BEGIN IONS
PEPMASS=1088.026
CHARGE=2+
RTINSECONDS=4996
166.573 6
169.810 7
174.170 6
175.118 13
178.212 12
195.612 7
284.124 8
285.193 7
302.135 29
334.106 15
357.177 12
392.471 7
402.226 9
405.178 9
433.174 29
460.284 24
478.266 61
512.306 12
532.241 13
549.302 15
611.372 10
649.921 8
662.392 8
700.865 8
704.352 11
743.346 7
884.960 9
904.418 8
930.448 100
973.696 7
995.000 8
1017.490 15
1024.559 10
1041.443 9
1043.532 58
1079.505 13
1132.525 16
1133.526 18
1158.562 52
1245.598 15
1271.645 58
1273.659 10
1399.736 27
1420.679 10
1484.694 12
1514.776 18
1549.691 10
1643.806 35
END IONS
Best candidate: VSDMVEDKLDLPEEDITAR
Assignment confidence: 0.99
Mods: none | Calculated mass: 2174.0413 Da | Bonds covered: 12 of 18 | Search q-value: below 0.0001
Interpreted peaks: 175.12 y1, 284.12 b3-H2O, 302.14 b3, 334.11 internal SDM, 405.18 a4, 433.17 b4, 460.28 y4, 532.24 b5, 704.35 y6, 930.45 y8, 1017.49 b9, 1043.53 y9, 1079.51 parent-NH3²⁺, 1132.53 b10, 1133.53 b10 iso1, 1158.56 y10, 1245.60 b11, 1271.65 y11, 1399.74 y12, 1514.78 y13, 1643.81 y14

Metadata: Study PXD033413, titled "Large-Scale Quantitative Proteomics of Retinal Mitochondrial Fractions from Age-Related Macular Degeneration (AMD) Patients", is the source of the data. The sample was prepared from Homo sapiens. The sample: material: retinal pigment epithelium, organelle-enriched fraction; clinical group: early AMD (Minnesota Grading System stage 2). Cleavage enzyme: trypsin. Source instrument: Orbitrap Fusion Lumos.